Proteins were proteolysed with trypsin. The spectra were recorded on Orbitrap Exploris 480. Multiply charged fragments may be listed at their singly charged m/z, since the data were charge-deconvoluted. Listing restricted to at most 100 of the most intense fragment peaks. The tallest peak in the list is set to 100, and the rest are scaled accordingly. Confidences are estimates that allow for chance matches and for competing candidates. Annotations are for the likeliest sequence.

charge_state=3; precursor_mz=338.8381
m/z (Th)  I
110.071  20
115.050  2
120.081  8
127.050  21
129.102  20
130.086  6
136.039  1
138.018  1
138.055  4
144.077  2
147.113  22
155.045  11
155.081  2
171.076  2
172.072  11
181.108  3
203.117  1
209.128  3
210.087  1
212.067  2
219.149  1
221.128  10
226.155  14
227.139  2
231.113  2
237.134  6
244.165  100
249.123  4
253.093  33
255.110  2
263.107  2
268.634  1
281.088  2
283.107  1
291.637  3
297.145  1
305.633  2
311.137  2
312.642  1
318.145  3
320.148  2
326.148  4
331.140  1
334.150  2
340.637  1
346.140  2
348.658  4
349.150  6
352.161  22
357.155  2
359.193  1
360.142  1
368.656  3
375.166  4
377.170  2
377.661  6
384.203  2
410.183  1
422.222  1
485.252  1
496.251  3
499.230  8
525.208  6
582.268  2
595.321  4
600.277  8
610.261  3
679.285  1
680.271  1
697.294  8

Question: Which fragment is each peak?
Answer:
| m/z | ion |
|---|---|
| 110.07 | Imm-H |
| 120.08 | Imm-F |
| 129.10 | y1-H2O |
| 130.09 | y1-NH3 |
| 144.08 | a2 |
| 147.11 | y1 |
| 155.05 | b2-NH3 |
| 172.07 | b2 |
| 221.13 | int. TF-CO |
| 226.16 | y2-H2O |
| 227.14 | y2-NH3 |
| 231.11 | int. TF-H2O |
| 237.13 | int. VH |
| 244.17 | y2 |
| 249.12 | int. TF |
| 253.09 | int. HD |
| 255.11 | b3-H2O |
| 320.15 | b6-NH3²⁺ |
| 352.16 | int. VHD |
| 359.19 | y3 |
| 377.17 | b7-H2O²⁺ |
| 377.66 | b7-NH3²⁺ |
| 384.20 | int. FVH |
| 422.22 | y7²⁺ |
| 485.25 | int. TFVH |
| 496.25 | y4 |
| 499.23 | int. FVHD |
| 595.32 | y5 |

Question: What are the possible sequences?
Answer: GNTFVHDPK - very strong

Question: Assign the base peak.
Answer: Peak m/z 244.165 -> y2: the last 2 residues (PK), charge 1+.

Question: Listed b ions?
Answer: b2.

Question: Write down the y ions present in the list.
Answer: y1, y2, y3, y4, y5 and y7.